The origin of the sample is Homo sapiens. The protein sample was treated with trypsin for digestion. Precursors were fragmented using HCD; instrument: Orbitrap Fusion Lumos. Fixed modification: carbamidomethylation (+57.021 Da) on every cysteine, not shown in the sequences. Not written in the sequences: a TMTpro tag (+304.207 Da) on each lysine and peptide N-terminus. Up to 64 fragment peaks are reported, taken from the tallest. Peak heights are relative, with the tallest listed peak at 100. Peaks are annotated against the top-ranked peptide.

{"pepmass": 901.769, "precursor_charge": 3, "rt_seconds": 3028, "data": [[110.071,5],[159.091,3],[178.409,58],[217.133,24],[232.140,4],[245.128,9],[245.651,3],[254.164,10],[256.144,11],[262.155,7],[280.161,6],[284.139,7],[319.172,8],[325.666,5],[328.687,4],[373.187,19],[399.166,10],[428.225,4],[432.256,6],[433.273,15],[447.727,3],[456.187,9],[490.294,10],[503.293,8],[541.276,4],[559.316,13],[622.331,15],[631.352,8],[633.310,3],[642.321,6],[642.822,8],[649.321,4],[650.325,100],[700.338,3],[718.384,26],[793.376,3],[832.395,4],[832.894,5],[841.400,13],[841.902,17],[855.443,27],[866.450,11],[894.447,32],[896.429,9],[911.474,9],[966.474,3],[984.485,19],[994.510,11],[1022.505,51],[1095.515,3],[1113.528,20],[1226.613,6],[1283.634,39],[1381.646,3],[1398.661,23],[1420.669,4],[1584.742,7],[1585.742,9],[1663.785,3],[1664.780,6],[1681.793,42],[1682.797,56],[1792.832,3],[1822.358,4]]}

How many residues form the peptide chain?
Peptide length = 21 residues.

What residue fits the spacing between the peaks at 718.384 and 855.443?
The interval measures 137.059 and matches histidine (H), residue mass 137.059.

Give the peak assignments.
232.140 y2 +GR; 319.172 y3 +S; 432.256 y4 +L; 503.293 y5 +A; 631.352 y6 +Q; 718.384 y7 +S; 855.443 y8 +H; 428.225 y8++; 984.485 y9 +E; 1113.528 y10 +E; 1226.613 y11 +L; 1283.634 y12 +G; 642.321 y12++; 1398.661 y13 +D; 1584.742 y14 +W; 1681.793 y15 +P; 841.400 y15++; 433.273 b1 +Q; 490.294 b2 +G; 650.325 b3 +C; 894.447 b5 +PF; 1022.505 b6 +Q; 1420.669 b9 +PWD; 966.474 y9-H2O; 1095.515 y10-H2O; 1381.646 y13-NH3; 1663.785 y15-H2O; 1664.780 y15-NH3; 832.395 y15-H2O++; 832.894 y15-NH3++; 1792.832 y16-NH3; 896.429 y16-H2O++; 622.331 a3; 866.450 a5; 994.510 a6; 217.133 internal PF-CO; 245.128 internal PF; 256.144 internal PW-CO; 284.139 internal PW; 373.187 internal PFQ; 399.166 internal PWD; 456.187 internal PWDG; 110.071 Imm-H; 159.091 Imm-W; 642.822 y12++ isotope; 841.902 y15++ isotope; 1585.742 y14 isotope; 1682.797 y15 isotope

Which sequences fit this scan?
QGCPFQPWDGLEEHSQALSGR (confidence 99%)

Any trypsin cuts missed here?
No missed sites.